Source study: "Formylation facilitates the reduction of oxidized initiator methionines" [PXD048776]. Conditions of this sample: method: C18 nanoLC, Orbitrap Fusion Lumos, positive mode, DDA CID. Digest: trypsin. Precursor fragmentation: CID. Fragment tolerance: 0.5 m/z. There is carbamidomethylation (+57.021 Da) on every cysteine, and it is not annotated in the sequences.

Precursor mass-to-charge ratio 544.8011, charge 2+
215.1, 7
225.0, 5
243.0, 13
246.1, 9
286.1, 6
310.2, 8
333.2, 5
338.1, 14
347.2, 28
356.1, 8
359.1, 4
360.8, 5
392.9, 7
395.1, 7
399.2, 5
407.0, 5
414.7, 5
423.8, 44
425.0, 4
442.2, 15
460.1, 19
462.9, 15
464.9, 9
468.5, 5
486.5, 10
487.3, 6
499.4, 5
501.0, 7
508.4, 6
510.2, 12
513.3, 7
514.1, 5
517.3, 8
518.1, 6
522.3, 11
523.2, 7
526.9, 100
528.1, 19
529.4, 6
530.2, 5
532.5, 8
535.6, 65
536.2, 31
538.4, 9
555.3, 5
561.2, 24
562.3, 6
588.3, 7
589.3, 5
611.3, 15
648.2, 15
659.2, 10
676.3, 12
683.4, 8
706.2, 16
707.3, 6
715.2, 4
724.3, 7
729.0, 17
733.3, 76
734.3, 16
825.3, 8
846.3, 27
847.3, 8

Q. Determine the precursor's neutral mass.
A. 1087.588 Da [(m/z − 1.00728) × 2].

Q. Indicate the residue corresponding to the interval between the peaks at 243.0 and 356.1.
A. The observed gap, 113.1, agrees with the residue mass of leucine or isoleucine (L/I), 113.1.

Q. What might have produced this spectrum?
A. ELIGDTLTAR, 99%

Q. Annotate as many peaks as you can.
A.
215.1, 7 a2+
225.0, 5 b2-H2O+
243.0, 13 b2+
246.1, 9 y2+
286.1, 6 unassigned
310.2, 8 unassigned
333.2, 5 unassigned
338.1, 14 b3-H2O+
347.2, 28 y3+
356.1, 8 b3+
359.1, 4 unassigned
360.8, 5 unassigned
392.9, 7 unassigned
395.1, 7 b4-H2O+
399.2, 5 unassigned
407.0, 5 unassigned
414.7, 5 unassigned
423.8, 44 y8++
425.0, 4 unassigned
442.2, 15 y4-H2O+
460.1, 19 y4+
462.9, 15 unassigned
464.9, 9 unassigned
468.5, 5 unassigned
486.5, 10 unassigned
487.3, 6 unassigned
499.4, 5 unassigned
501.0, 7 unassigned
508.4, 6 unassigned
510.2, 12 b5-H2O+
513.3, 7 unassigned
514.1, 5 unassigned
517.3, 8 unassigned
518.1, 6 unassigned
522.3, 11 unassigned
523.2, 7 unassigned
526.9, 100 unassigned
528.1, 19 unassigned
529.4, 6 unassigned
530.2, 5 unassigned
532.5, 8 unassigned
535.6, 65 parent-H2O++
536.2, 31 unassigned
538.4, 9 unassigned
555.3, 5 unassigned
561.2, 24 y5+
562.3, 6 y5+ iso1
588.3, 7 unassigned
589.3, 5 unassigned
611.3, 15 b6-H2O+
648.2, 15 unassigned
659.2, 10 y6-NH3+
676.3, 12 y6+
683.4, 8 unassigned
706.2, 16 unassigned
707.3, 6 unassigned
715.2, 4 y7-H2O+
724.3, 7 b7-H2O+
729.0, 17 unassigned
733.3, 76 y7+
734.3, 16 y7+ iso1
825.3, 8 b8-H2O+
846.3, 27 y8+
847.3, 8 y8+ iso1

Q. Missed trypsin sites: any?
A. Zero missed sites.